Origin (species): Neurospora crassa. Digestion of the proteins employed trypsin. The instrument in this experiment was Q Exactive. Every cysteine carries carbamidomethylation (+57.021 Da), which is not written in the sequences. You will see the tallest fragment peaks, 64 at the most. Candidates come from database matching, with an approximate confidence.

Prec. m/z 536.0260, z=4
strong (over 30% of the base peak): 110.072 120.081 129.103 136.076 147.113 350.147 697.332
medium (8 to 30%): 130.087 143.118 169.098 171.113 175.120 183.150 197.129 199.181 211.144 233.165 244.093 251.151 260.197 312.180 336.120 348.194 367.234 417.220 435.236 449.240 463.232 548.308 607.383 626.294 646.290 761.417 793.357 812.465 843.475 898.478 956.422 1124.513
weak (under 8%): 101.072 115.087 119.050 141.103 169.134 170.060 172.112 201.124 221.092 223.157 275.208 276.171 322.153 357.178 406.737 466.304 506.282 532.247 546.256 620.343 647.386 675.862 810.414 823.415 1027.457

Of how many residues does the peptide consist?
Peptide length = 18 residues.

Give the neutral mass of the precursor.
2140.075 Da, calculated as (m/z − 1.00728) × 4.

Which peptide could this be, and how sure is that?
1. YGDPLLDQLDIHNVVHHR [near certain, 99%]

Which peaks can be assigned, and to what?
101.072 (Q immonium), 110.072 (H immonium), 136.076 (Y immonium), 175.120 (y1), 221.092 (b2), 312.180 (y2), 336.120 (b3), 357.178 (internal LDQ), 449.240 (y3), 506.282 (y8^2+), 546.256 (b5), 548.308 (y4), 620.343 (y10^2+), 647.386 (y5), 675.862 (y11-NH3^2+), 761.417 (y6), 898.478 (y7)

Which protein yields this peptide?
Plasma membrane phosphatase required for sodium stress response (NCU08380, V5IR54), residues 346 to 363.